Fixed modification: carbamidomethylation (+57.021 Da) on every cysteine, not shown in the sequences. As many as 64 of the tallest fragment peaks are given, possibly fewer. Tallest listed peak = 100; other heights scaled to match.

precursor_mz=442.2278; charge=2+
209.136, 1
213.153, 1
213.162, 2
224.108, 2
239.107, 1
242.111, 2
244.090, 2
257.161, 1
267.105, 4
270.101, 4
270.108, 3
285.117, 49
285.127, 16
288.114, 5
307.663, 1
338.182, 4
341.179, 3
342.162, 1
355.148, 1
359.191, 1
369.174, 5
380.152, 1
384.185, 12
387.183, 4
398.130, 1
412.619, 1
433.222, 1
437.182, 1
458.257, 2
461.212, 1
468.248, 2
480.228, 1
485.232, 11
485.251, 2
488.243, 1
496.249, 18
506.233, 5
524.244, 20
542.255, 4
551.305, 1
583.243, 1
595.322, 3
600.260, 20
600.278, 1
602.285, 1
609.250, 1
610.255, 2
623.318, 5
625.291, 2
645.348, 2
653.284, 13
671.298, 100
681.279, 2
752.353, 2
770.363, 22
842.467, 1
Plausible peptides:
1) LVADTVHE, high, 99%
Theoretical neutral mass: 882.4447 Da | Bonds covered: 6 of 7 | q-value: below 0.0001 | Protein match: Parvulin-like PPIase (CCNA_01971, A0A0H3C975) | Location: 113-120 | Residues the ladder does not order: H7-E8
Interpreted peaks: 285.117 y2, 384.185 y3, 485.232 y4, 600.260 y5, 671.298 y6, 770.363 y7, 213.162 b2, 267.105 y2-H2O, 653.284 y6-H2O, 752.353 y7-H2O, 433.222 precursor-H2O++, 338.182 internal TVH, 387.183 internal VADT

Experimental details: Source organism: Caulobacter vibrioides NA1000. Conditions of this sample: strain: NA1000; medium: PYE. Proteins were subjected to digestion with trypsin. What were the spectra measured on? timsTOF Pro.